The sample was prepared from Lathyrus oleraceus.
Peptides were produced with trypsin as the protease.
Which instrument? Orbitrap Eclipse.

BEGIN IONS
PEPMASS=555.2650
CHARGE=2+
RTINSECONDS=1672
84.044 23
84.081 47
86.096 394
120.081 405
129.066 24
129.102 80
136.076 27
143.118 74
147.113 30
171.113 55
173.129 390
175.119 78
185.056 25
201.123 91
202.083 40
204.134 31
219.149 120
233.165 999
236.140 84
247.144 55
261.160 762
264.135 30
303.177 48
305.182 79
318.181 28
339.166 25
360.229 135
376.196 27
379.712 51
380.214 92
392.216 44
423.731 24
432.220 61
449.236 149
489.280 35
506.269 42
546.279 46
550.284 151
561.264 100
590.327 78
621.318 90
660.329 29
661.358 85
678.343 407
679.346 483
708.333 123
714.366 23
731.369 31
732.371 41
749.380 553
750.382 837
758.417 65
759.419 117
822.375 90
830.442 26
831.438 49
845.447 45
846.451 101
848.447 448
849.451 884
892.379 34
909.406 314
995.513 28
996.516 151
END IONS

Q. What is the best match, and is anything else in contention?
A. SLSNFEEQR - high

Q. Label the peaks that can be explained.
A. 175.119 y1 | 303.177 y2 | 432.220 y3 | 561.264 y4 | 708.333 y5 | 822.375 y6 | 909.406 y7 | 201.123 b2 | 892.379 y7-NH3 | 173.129 a2 | 84.044 imm E-H2O | 86.096 imm L/I | 120.081 imm F
Probably co-isolated: IFVAGATGSTGK (2+), giving 147.113 y1 | 204.134 y2 | 261.160 b2 | 305.182 y3 | 360.229 b3 | 392.216 y4 | 449.236 y5 | 550.284 y6 | 621.318 y7 | 678.343 y8 | 749.380 y9 | 848.447 y10 | 995.513 y11